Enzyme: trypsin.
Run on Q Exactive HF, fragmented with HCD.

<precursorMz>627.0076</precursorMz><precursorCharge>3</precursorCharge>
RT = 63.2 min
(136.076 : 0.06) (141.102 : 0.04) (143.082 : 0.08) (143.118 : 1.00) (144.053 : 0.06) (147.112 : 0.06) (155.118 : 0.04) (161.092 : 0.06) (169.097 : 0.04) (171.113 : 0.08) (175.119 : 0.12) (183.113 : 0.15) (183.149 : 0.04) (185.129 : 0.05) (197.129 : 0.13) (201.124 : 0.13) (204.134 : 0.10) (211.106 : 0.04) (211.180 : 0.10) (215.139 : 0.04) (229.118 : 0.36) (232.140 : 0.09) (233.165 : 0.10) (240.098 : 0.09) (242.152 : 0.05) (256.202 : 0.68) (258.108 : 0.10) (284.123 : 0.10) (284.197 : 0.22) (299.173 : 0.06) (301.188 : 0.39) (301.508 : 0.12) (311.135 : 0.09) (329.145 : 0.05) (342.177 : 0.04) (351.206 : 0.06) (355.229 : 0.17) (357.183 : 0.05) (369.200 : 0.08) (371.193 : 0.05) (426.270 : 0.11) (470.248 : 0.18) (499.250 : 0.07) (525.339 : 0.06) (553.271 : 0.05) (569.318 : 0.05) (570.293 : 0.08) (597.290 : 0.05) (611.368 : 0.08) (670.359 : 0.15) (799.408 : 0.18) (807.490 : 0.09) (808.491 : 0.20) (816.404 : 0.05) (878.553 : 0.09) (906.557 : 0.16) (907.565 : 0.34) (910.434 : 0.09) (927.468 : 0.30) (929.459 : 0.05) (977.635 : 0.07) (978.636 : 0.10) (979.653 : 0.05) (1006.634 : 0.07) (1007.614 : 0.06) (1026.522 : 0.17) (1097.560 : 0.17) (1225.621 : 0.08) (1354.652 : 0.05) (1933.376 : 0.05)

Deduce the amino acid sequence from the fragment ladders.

A precursor at m/z 627.0076 with charge 3+ means a neutral mass of 1878.001 Da.

y ions read from the C-terminal end; the starting point is water plus a proton (19.018):
y1 175.119: +156.101 = R
y2 232.140: +57.021 = G
y3 369.200: +137.060 = H
y4 470.248: +101.048 = T
y5 569.318: +99.070 = V
y6 670.359: +101.041 = T
y7 799.408: +129.049 = E
y8 927.468: +128.060 = Q
y9 1026.522: +99.054 = V
y10 1097.560: +71.038 = A
y11 1225.621: +128.061 = Q
y12 1354.652: +129.031 = E
Subtracting the last y ion from MH+: 524.36 = residues not identified by this step

b series from the N-terminal end, starting value H+ (1.007):
b1 171.113: +170.106 = L/I with the terminal +57.02
b2 284.197: +113.084 = L/I
b3 355.229: +71.032 = A
b4 426.270: +71.041 = A
b5 525.339: +99.069 = V

Match = (cam)-LLAAVEQAVQETVTHGR, mass (calc.) = 1877.996 Da. Caveat: nothing in these steps tells L from I.

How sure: probable, 90%
Interpreted peaks: 143.082 = internal-AA, 143.118 = a1, 171.113 = b1, 175.119 = y1, 183.113 = internal-TV-H2O, 185.129 = internal-LA, 201.124 = internal-TV, 211.106 = internal-VE-H2O, 229.118 = internal-VE, 232.140 = y2, 240.098 = internal-EQ-H2O, 242.152 = internal-AAV, 256.202 = a2, 258.108 = internal-EQ, 284.197 = b2, 299.173 = internal-QAV, 311.135 = internal-EQA-H2O, 329.145 = internal-EQA, 355.229 = b3, 369.200 = y3, 371.193 = internal-AAVE, 426.270 = b4, 470.248 = y4, 525.339 = b5, 569.318 = y5, 670.359 = y6, 799.408 = y7, 910.434 = y8-NH3, 927.468 = y8, 1026.522 = y9, 1097.560 = y10, 1225.621 = y11, 1354.652 = y12